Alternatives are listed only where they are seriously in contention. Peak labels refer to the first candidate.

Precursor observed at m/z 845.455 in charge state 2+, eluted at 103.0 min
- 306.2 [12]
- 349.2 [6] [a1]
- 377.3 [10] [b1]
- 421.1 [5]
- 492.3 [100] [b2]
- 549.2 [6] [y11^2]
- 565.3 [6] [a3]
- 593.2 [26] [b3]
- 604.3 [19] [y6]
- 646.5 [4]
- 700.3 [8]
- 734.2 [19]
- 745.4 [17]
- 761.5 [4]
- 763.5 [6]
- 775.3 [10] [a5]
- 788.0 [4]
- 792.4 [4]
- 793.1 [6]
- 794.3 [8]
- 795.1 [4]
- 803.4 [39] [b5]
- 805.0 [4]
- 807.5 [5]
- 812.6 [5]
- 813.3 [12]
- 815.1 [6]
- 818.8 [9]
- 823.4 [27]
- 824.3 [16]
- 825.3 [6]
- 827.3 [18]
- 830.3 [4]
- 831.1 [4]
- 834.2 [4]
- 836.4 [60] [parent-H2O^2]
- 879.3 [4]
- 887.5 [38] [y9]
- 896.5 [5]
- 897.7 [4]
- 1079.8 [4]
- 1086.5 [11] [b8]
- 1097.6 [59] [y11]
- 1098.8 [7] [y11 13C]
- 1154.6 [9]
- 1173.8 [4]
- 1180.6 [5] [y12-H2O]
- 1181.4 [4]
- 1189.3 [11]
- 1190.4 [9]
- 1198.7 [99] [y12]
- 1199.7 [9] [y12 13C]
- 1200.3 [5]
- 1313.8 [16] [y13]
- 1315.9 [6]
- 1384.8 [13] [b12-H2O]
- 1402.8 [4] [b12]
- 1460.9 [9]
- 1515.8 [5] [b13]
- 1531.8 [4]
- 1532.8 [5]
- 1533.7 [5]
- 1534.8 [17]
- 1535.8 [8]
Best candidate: (+229.16)-FDTPLPGESAASLR
Confidence in the match: firm
Mods: a TMT 6/10/11-plex tag on the N-terminus | Molecular formula: C72[13C]4H121N18[15N]O24 | Explained intensity: 62% | Protein match: 4-alpha-glucanotransferase (PAPYR_3605, A0ABQ8UQA7) | Protein positions: 328-341 | Protein's organism: Paratrimastix pyriformis | Measured neutral mass: 1688.895 Da

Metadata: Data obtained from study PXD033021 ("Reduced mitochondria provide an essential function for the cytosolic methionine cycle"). Organism of origin: Paratrimastix pyriformis. Conditions of this sample: material: cells; tmt channels: differential centrifugation subcellular fractions (LOPIT). Protease used: trypsin. Which instrument and fragmentation? Orbitrap Fusion and CID. The fragment scans are low resolution (about ±0.5 m/z).